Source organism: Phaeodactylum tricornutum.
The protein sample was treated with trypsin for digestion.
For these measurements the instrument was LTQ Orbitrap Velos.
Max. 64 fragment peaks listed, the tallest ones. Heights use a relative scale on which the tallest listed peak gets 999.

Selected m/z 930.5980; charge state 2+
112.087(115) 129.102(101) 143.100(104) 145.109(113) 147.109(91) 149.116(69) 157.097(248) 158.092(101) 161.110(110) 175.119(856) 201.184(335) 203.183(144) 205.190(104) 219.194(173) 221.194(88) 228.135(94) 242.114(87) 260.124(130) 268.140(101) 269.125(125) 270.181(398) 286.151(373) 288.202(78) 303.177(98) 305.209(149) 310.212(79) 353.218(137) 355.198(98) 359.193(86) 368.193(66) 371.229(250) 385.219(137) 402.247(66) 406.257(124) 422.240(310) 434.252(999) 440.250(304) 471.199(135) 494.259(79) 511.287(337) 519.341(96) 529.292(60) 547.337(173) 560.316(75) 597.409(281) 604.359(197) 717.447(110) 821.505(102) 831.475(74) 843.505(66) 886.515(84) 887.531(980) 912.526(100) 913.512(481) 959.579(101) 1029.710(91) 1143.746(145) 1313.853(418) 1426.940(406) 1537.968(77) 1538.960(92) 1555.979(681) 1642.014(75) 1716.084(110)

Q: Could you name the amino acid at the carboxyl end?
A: Arginine, written R.

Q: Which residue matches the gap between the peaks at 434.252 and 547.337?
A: The step is 113.085; leucine or isoleucine (L/I) has residue mass 113.084 and matches it.

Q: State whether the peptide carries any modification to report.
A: Yes. Modification entry: an iTRAQ 8-plex tag on the N-terminus and an iTRAQ 8-plex tag on K6.

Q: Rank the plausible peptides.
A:
#1 (itraq8)-EIGINK(itraq8)PIVIR (99%)

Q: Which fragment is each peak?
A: imm. R-NH3 (112.087), y1-NH3 (158.092), y1 (175.119), y2 (288.202), whole tag (305.209), PIV internal (310.212), a1 (406.257), b1 (434.252), a2 (519.341), b2 (547.337), y5 (597.409), b3 (604.359), b4 (717.447), b5 (831.475), y6 (1029.710), y7 (1143.746), y9 (1313.853), y10 (1426.940), b9-NH3 (1555.979)